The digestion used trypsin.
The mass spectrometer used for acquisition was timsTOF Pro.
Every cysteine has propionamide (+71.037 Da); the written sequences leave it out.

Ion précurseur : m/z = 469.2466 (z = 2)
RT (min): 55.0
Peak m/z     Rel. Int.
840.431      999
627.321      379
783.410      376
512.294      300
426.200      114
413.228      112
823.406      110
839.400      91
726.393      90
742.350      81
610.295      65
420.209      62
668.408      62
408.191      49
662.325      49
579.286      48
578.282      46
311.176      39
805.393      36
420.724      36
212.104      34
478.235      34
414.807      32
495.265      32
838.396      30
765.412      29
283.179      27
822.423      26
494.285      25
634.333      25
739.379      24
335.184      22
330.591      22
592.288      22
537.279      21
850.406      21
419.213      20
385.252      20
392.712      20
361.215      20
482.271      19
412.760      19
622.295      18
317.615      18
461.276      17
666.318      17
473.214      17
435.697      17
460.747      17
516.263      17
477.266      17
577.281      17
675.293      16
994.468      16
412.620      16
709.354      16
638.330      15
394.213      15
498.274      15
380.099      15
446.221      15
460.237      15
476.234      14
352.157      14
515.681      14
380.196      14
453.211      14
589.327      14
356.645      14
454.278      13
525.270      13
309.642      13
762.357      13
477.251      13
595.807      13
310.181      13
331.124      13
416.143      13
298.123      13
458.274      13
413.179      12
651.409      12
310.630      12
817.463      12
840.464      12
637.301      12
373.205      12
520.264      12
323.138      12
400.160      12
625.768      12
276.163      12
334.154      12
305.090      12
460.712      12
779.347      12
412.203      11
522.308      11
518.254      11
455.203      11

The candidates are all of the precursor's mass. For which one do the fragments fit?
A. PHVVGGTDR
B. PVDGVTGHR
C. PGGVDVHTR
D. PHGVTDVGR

C
A count of matched b and y ions gives 2 for A, 2 for B, 13 for C and 2 for D.

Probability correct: 0.99
Ion assignments:
212.104: b3
276.163: y2
283.179: a4
311.176: b4
408.191: b5-H2O
412.203: y8-NH3 2+
413.228: y3
420.724: y8 2+
426.200: b5
453.211: DVHT internal
460.237: precursor-H2O 2+
494.285: y4-H2O
495.265: y4-NH3
512.294: y4
525.270: b6
610.295: y5-NH3
627.321: y5
634.333: a7
662.325: b7
709.354: y6-NH3
726.393: y6
765.412: y7-H2O
783.410: y7
822.423: y8-H2O
823.406: y8-NH3
840.431: y8